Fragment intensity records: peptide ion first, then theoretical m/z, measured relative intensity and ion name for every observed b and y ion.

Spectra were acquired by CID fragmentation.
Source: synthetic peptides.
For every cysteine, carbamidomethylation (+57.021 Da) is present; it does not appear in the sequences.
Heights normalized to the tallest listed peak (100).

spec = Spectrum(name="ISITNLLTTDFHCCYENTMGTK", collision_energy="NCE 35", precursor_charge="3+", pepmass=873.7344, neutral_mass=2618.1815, m_z=[269.1387, 305.1819, 314.2074, 326.1602, 415.2551, 436.2224, 472.2131, 529.2980, 537.2701, 642.3821, 651.3130, 678.8615, 700.7732, 755.4662, 758.8768, 774.3074, 780.3557, 831.8209, 856.5139, 882.3447, 920.4238, 943.4189, 957.5615, 984.9451, 989.4106, 1041.9666, 1072.5885, 1092.4905, 1103.4496, 1186.5214, 1219.6569, 1237.0453, 1263.4802, 1356.7158, 1400.5392, 1516.7465, 1977.8140], h=[1, 1, 1, 1, 5, 1, 1, 4, 1, 12, 3, 3, 11, 5, 3, 31, 1, 13, 33, 10, 1, 2, 2, 5, 100, 4, 7, 1, 36, 2, 1, 1, 5, 1, 2, 1, 1], label=["y5^2", "y3", "b3", "y6^2", "b4", "y4", "y8^2", "b5", "y5", "b6", "y6", "b12^2", "y11^2", "b7", "b13^2", "y12^2", "y7", "y13^2", "b8", "y14^2", "b15^2", "y8", "b9", "b16^2", "y16^2", "b17^2", "b10", "b18^2", "y9", "b20^2", "b11", "b21^2", "y10", "b12", "y11", "b13", "y16"])

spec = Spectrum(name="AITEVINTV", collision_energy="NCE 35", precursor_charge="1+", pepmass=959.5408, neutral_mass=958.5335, m_z=[286.1761, 333.1768, 415.2187, 446.2609, 514.2871, 545.3293, 627.3712, 674.3719, 741.4141, 775.4196, 842.4618, 888.5037], h=[1, 1, 5, 2, 44, 3, 50, 2, 26, 5, 100, 1], label=["b3", "y3", "b4", "y4", "b5", "y5", "b6", "y6", "b7", "y7", "b8", "y8"])

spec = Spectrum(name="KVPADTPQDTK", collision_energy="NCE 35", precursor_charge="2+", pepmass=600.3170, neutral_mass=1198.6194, m_z=[228.1707, 248.1605, 325.2234, 363.1874, 396.2605, 419.2269, 438.2089, 476.7404, 486.7353, 491.2460, 511.2875, 527.2642, 536.2695, 588.2988, 689.3464, 709.3879, 804.3734, 837.4465, 875.4105, 952.4734, 972.4633, 1053.5211, 1071.5317], h=[12, 12, 1, 1, 1, 1, 1, 1, 52, 1, 10, 1, 24, 6, 14, 1, 4, 1, 2, 21, 100, 1, 9], label=["b2", "y2", "b3", "y3", "b4", "b8^2", "y8^2", "b9^2", "y9^2", "y4", "b5", "b10^2", "y10^2", "y5", "y6", "b7", "y7", "b8", "y8", "b9", "y9", "b10", "y10"])

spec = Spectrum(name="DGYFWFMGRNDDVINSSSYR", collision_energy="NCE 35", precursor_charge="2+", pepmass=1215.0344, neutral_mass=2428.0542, m_z=[338.1823, 425.2143, 483.1874, 512.2463, 578.2675, 599.2784, 635.2889, 669.2667, 695.2877, 713.3213, 713.3395, 741.8502, 752.8011, 802.3354, 816.3351, 826.4053, 880.9047, 915.8989, 925.4738, 947.3756, 1002.9309, 1004.3971, 1040.5007, 1046.4469, 1047.4785, 1127.9785, 1129.0103, 1155.5277, 1160.4982, 1269.5706, 1274.5411, 1389.5681, 1425.6718, 1482.6931, 1504.5950, 1603.6635, 1613.7336, 1716.7476, 1760.8020, 1830.7904, 1917.8225], h=[1, 3, 2, 3, 1, 6, 1, 2, 1, 9, 9, 1, 1, 1, 2, 8, 1, 1, 100, 2, 1, 1, 63, 2, 3, 2, 1, 6, 9, 7, 12, 43, 1, 1, 38, 4, 1, 4, 1, 1, 1], label=["y2", "y3", "b4", "y4", "y10^2", "y5", "y11^2", "b5", "b11^2", "y6", "y12^2", "y13^2", "b12^2", "b13^2", "b6", "y7", "y15^2", "b15^2", "y8", "b7", "b17^2", "b8", "y9", "b18^2", "y17^2", "b19^2", "y18^2", "y10", "b9", "y11", "b10", "b11", "y12", "y13", "b12", "b13", "y14", "b14", "y15", "b15", "b16"])

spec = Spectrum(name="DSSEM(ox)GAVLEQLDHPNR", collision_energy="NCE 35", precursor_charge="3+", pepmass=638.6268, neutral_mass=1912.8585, m_z=[203.0663, 262.1404, 289.1619, 290.0983, 376.1959, 386.2146, 419.1409, 440.2252, 504.7465, 523.2736, 561.2885, 566.1763, 610.8228, 623.1978, 646.3413, 674.8521, 694.2349, 748.3698, 751.3846, 793.3033, 812.8911, 813.3593, 856.4070, 870.3807, 879.4431, 906.3873, 1035.4299, 1121.5698, 1163.4885, 1391.5995], h=[4, 4, 1, 1, 2, 4, 4, 4, 8, 10, 24, 16, 43, 4, 6, 78, 3, 96, 1, 4, 46, 46, 100, 3, 1, 7, 1, 1, 1, 1], label=["b2", "y4^2", "y2", "b3", "y6^2", "y3", "b4", "y7^2", "y8^2", "y4", "y9^2", "b5", "y10^2", "b6", "y11^2", "y12^2", "b7", "y13^2", "y6", "b8", "y14^2", "b15^2", "y15^2", "b16^2", "y7", "b9", "b10", "y9", "b11", "b13"])

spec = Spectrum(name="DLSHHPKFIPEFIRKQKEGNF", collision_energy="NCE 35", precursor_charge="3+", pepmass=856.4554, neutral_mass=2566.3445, m_z=[280.1292, 316.1503, 337.1506, 344.1641, 361.6770, 408.2116, 453.2092, 466.1932, 481.7458, 503.7751, 538.2878, 560.3171, 586.8142, 590.2681, 594.2882, 633.8513, 651.3355, 687.3209, 698.3726, 722.3468, 724.8697, 746.8990, 803.4410, 815.4158, 850.4418, 859.4623, 876.9752, 923.5098, 941.0227, 962.4843, 989.5491, 1006.5428, 1051.5865, 1058.0785, 1075.5684, 1116.1078, 1119.6270, 1126.6080, 1144.6185, 1170.1240, 1172.6211, 1201.6400, 1226.6660, 1266.6953, 1301.6637, 1395.7379, 1448.7321, 1492.7906, 1561.8162, 1605.8748, 1717.9172, 1752.9431, 1846.0122, 1881.0381, 1978.0909], h=[1, 1, 1, 1, 1, 1, 5, 1, 1, 1, 1, 1, 1, 15, 3, 6, 1, 1, 1, 1, 1, 12, 4, 2, 1, 1, 5, 5, 7, 1, 100, 2, 9, 20, 6, 3, 1, 1, 2, 1, 1, 1, 1, 1, 3, 1, 1, 8, 1, 1, 1, 1, 1, 1, 1], label=["y2", "b3", "y3", "b6^2", "y6^2", "b7^2", "b4", "y4", "b8^2", "y8^2", "b9^2", "y9^2", "b10^2", "b5", "y5", "y10^2", "b11^2", "b6", "y11^2", "y6", "b12^2", "y12^2", "y13^2", "b7", "y7", "b14^2", "y14^2", "b15^2", "y15^2", "b8", "y16^2", "y8", "b17^2", "y17^2", "b9", "b18^2", "y9", "y18^2", "b19^2", "y19^2", "b10", "b20^2", "y20^2", "y10", "b11", "y11", "b12", "y12", "b13", "y13", "b14", "y14", "b15", "y15", "y16"])

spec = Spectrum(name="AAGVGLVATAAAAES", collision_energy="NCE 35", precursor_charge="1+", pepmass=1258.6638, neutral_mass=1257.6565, m_z=[377.1667, 448.2038, 469.2769, 519.2409, 568.3453, 620.2886, 639.3824, 691.3257, 740.4301, 790.3941, 811.4672, 882.5043, 903.4782, 953.5414, 960.4996, 1024.5786, 1059.5681, 1116.5895, 1153.6212, 1187.6266], h=[1, 1, 1, 1, 5, 2, 7, 4, 6, 2, 14, 27, 1, 44, 1, 51, 2, 4, 100, 1], label=["y4", "y5", "b6", "y6", "b7", "y7", "b8", "y8", "b9", "y9", "b10", "b11", "y10", "b12", "y11", "b13", "y12", "y13", "b14", "y14"])

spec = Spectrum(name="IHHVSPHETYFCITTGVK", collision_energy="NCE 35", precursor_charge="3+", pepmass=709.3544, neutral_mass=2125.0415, m_z=[194.6082, 202.6288, 244.1424, 246.1812, 251.1503, 253.1527, 303.2027, 309.6947, 336.1848, 388.2092, 404.2504, 404.7143, 463.2442, 469.2356, 487.2776, 505.2980, 519.7594, 574.3096, 595.2997, 601.2911, 618.3821, 659.8210, 674.8253, 728.3505, 754.8406, 776.8768, 778.4128, 808.4213, 811.3826, 820.3929, 861.9065, 869.9271, 912.4303, 925.4811, 937.4639, 938.4565, 940.9410, 990.4753, 1006.9860, 1038.5116, 1088.5444, 1189.5922, 1201.5748, 1318.6348, 1348.6433, 1552.7465, 1621.7581, 1639.7784], h=[1, 1, 1, 1, 17, 1, 2, 1, 1, 6, 4, 4, 1, 4, 3, 4, 6, 3, 5, 11, 5, 1, 9, 6, 3, 3, 8, 3, 3, 8, 1, 16, 1, 13, 1, 100, 4, 8, 1, 1, 6, 5, 1, 2, 1, 1, 1, 1], label=["b3^2", "y4^2", "b4^2", "y2", "b2", "y5^2", "y3", "y6^2", "b6^2", "b3", "y4", "b7^2", "y8^2", "b8^2", "b4", "y5", "b9^2", "b5", "y10^2", "b10^2", "y6", "y11^2", "b11^2", "y12^2", "b12^2", "y13^2", "y7", "b7", "b13^2", "y14^2", "b14^2", "y15^2", "b15^2", "y8", "b8", "y16^2", "b16^2", "b17^2", "y17^2", "b9", "y9", "y10", "b10", "y11", "b11", "y13", "b13", "y14"])

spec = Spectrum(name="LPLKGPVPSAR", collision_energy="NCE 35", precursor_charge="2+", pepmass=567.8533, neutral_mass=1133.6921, m_z=[175.1190, 211.1441, 246.1561, 255.1759, 265.1583, 313.6847, 324.2282, 333.1881, 342.1954, 353.2365, 401.7629, 406.2429, 430.2408, 445.2789, 452.3231, 462.7849, 480.7975, 509.3446, 511.3113, 529.3093, 606.3973, 626.3621, 683.3835, 705.4658, 802.5186, 811.4785, 889.5505, 924.5625, 960.5877, 1021.6153], h=[1, 8, 1, 1, 1, 1, 9, 1, 1, 1, 1, 20, 10, 1, 21, 8, 1, 9, 33, 1, 1, 28, 100, 6, 1, 17, 1, 9, 1, 1], label=["y1", "b2", "y2", "b5^2", "y5^2", "y6^2", "b3", "y3", "y7^2", "b7^2", "b8^2", "y8^2", "y4", "b9^2", "b4", "y9^2", "b10^2", "b5", "y10^2", "y5", "b6", "y6", "y7", "b7", "b8", "y8", "b9", "y9", "b10", "y10"])

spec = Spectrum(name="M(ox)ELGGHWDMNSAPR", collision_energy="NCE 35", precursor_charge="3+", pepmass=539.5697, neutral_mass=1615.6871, m_z=[172.1080, 175.1190, 215.6241, 272.1717, 277.0853, 321.1392, 338.1658, 343.2088, 390.1693, 395.6793, 414.1789, 430.2408, 447.1908, 471.6924, 488.7189, 504.2122, 537.2126, 544.2838, 557.2484, 585.7591, 594.2341, 614.2698, 637.7501, 641.2712, 673.2686, 675.3243, 721.7950, 735.3331, 790.3512, 827.3505, 942.3774, 976.4305, 1073.4180, 1187.4608, 1274.4929], h=[1, 1, 1, 8, 30, 2, 2, 8, 21, 1, 5, 30, 3, 18, 7, 2, 1, 5, 6, 11, 9, 100, 3, 8, 2, 9, 1, 15, 9, 1, 2, 4, 2, 1, 1], label=["y3^2", "y1", "y4^2", "y2", "b2", "b6^2", "y6^2", "y3", "b3", "y7^2", "b7^2", "y4", "b4", "b8^2", "y8^2", "b5", "b9^2", "y5", "y9^2", "y10^2", "b10^2", "y11^2", "b11^2", "b6", "b12^2", "y6", "b13^2", "y13^2", "y7", "b7", "b8", "y8", "b9", "b10", "b11"])

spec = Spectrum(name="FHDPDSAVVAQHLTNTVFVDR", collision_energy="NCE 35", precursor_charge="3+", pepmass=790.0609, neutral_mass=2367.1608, m_z=[249.1108, 285.1346, 290.1459, 318.1792, 350.1403, 385.6588, 389.2143, 400.1616, 425.7245, 435.1931, 476.2484, 484.7273, 497.2143, 520.2458, 536.2827, 584.2751, 601.3198, 612.2413, 635.3511, 652.8046, 665.3491, 699.2733, 700.8677, 709.3466, 736.3988, 750.4019, 759.8704, 770.3104, 799.9361, 816.8919, 835.4547, 850.4418, 867.4157, 869.3788, 878.9706, 916.9500, 936.4841, 951.4894, 968.4472, 985.0105, 990.4841, 1039.4844, 1040.0183, 1042.5240, 1064.5735, 1097.5319, 1167.5430, 1201.6324, 1304.6018, 1329.6909, 1400.7281, 1417.6859, 1499.7965, 1518.7335, 1598.8649, 1632.7765, 1669.9020], h=[1, 19, 1, 1, 1, 1, 1, 15, 1, 1, 1, 1, 1, 1, 4, 1, 4, 2, 3, 7, 1, 1, 2, 9, 3, 4, 3, 2, 1, 1, 2, 3, 2, 3, 8, 3, 3, 13, 3, 100, 2, 3, 3, 100, 8, 4, 4, 5, 1, 2, 3, 1, 1, 1, 1, 1, 1], label=["b4^2", "b2", "y2", "y5^2", "b6^2", "b7^2", "y3", "b3", "y7^2", "b8^2", "y8^2", "b9^2", "b4", "b10^2", "y4", "b11^2", "y10^2", "b5", "y5", "b12^2", "y11^2", "b6", "y12^2", "b13^2", "y6", "y13^2", "b14^2", "b7", "y14^2", "b15^2", "y15^2", "y7", "b16^2", "b8", "y16^2", "b17^2", "y17^2", "y8", "b9", "y18^2", "b18^2", "b10", "b19^2", "y19^2", "y9", "b20^2", "b11", "y10", "b12", "y11", "y12", "b13", "y13", "b14", "y14", "b15", "y15"])

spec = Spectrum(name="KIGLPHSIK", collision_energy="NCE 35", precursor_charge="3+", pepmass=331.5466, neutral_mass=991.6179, m_z=[147.1128, 150.1075, 174.1181, 206.6496, 242.1863, 242.6475, 255.1759, 260.1969, 291.1739, 299.2078, 323.7054, 347.2289, 367.2214, 376.2267, 412.2918, 423.7634, 432.7687, 484.2878, 509.3446, 581.3406, 646.4035, 694.4246, 733.4355, 751.4461], h=[10, 1, 1, 1, 2, 2, 1, 2, 44, 1, 14, 36, 15, 50, 7, 36, 100, 10, 3, 42, 1, 1, 1, 2], label=["y1", "b3^2", "y3^2", "b4^2", "b2", "y4^2", "b5^2", "y2", "y5^2", "b3", "b6^2", "y3", "b7^2", "y7^2", "b4", "b8^2", "y8^2", "y4", "b5", "y5", "b6", "y6", "b7", "y7"])

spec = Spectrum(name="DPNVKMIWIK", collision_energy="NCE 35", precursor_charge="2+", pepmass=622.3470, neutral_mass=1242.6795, m_z=[213.0870, 260.1969, 327.1299, 343.1705, 426.1983, 446.2762, 459.2857, 492.7522, 516.3071, 549.2943, 554.2933, 559.3602, 564.8336, 685.3338, 690.4008, 798.4178, 818.4957, 917.5641, 984.4971, 1031.6071, 1097.5812], h=[1, 1, 1, 1, 2, 1, 1, 1, 2, 1, 1, 1, 100, 1, 2, 1, 4, 1, 1, 1, 1], label=["b2", "y2", "b3", "b6^2", "b4", "y3", "y7^2", "b8^2", "y8^2", "b9^2", "b5", "y4", "y9^2", "b6", "y5", "b7", "y6", "y7", "b8", "y8", "b9"])